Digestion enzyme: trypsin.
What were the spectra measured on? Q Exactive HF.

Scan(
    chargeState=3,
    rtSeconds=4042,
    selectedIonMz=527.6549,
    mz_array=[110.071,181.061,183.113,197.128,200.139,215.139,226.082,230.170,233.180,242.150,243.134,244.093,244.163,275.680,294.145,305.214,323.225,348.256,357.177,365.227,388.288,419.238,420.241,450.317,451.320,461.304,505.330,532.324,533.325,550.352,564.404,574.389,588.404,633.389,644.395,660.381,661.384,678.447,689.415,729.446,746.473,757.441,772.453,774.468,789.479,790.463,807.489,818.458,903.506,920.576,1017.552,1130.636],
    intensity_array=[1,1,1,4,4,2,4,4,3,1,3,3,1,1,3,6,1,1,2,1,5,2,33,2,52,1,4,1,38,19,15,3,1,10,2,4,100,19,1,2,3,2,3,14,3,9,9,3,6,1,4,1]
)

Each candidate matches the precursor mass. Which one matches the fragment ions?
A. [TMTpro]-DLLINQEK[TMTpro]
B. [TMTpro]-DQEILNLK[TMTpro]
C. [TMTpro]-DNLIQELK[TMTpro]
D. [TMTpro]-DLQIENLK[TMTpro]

D, peptide [TMTpro]-DLQIENLK[TMTpro]. Matched b and y fragment ions: 4 for A, 7 for B, 5 for C and 12 for D.

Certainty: high, 99%
Marked peaks: 451.320 [y(1)], 564.404 [y(2)], 678.447 [y(3)], 807.489 [y(4)], 920.576 [y(5)], 420.241 [b(1)], 533.325 [b(2)], 661.384 [b(3)], 774.468 [b(4)], 903.506 [b(5)], 1017.552 [b(6)], 1130.636 [b(7)], 789.479 [y(4)-H2O], 790.463 [y(4)-NH3], 757.441 [b(4)-NH3], 505.330 [a(2)], 633.389 [a(3)], 746.473 [a(4)], 215.139 [int IE-CO], 226.082 [int EN-H2O], 242.150 [int LQ], 243.134 [int IE], 244.093 [int EN], 357.177 [int IEN], 305.214 [tag ion]